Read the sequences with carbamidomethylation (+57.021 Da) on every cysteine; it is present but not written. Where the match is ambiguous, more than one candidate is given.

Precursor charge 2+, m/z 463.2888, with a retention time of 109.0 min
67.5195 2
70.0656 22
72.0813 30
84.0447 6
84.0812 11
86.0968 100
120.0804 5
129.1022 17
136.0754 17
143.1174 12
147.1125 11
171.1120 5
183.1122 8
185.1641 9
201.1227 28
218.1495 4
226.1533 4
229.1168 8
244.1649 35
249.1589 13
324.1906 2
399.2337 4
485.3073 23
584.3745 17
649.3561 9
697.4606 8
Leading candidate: EVIVAGLPK
Est. probability: 0.99
Modified residues: none; Formula: C43H76N10O12; Calculated mass: 924.5644 Da; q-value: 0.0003; Source protein: Arginine deiminase (arcA, Q88P52); Protein positions: 264-272; Protein's organism: Pseudomonas putida
Labelled peaks: 147.1125 y1 +K, 244.1649 y2 +P, 485.3073 y5 +AGL, 584.3745 y6 +V, 697.4606 y7 +I, 229.1168 b2 +EV, 129.1022 y1-18, 226.1533 y2-18, 324.1906 b3-18, 201.1227 a2, 143.1174 internal VA-28, 171.1120 internal VA, 70.0656 P immonium, 72.0813 V immonium, 84.0447 E-18 immonium, 84.0812 K-17 immonium, 86.0968 L/I immonium

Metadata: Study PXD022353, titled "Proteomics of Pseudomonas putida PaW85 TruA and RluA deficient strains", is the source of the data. The sample originates from Pseudomonas putida KT2440. The proteins underwent trypsin digestion. Note that the instrument was LTQ Orbitrap XL.